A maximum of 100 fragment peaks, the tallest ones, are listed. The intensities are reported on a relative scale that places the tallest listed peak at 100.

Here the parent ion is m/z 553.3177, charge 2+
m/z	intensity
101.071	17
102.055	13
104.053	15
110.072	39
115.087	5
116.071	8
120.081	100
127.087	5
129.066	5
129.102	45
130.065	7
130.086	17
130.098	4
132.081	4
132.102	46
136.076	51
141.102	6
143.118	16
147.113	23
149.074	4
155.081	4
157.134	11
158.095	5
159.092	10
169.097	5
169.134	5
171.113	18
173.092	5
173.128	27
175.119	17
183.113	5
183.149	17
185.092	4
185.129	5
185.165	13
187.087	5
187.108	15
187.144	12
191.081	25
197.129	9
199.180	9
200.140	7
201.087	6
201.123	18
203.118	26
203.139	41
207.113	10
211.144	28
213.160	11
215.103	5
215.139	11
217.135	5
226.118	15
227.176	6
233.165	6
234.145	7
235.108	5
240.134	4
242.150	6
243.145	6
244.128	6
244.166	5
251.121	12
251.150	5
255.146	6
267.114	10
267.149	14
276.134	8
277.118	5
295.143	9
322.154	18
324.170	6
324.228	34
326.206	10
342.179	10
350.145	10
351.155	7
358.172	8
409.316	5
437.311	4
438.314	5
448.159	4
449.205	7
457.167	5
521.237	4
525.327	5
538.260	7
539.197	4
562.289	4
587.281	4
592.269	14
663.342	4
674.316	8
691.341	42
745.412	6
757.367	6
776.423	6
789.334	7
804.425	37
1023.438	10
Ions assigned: imm(Y) = 136.076 | y1+ = 132.102 | b6+ = 691.341 | y2+ = 203.139 | b7+ = 804.425 | b2-NH3+ = 226.118 | b5+ = 592.269 | b3+ = 358.172 | b6-NH3+ = 674.316 | int DYAV = 449.205 | b2+ = 243.145 | y2-H2O+ = 185.129 | b4+ = 521.237 | a6+ = 663.342
Candidate: NKDYAVLVAL
Probability: 99%
Calculated mass: 1104.6179 Da
Precursor error: +2.7 ppm
Intensity explained: 23%
Bond coverage: 8 of 9
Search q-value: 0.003
Source protein: Proteasome subunit alpha type-1 (Prosalpha6, P12881)
Protein's organism: Drosophila melanogaster
Neutral mass: 1104.621 Da
Cleavage: one end was not made by the enzyme
Order not shown by the fragments: N1-K2

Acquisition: Sample: Drosophila melanogaster. The protein sample was treated with trypsin for digestion. Acquisition details: instrument Q Exactive, fragmentation HCD.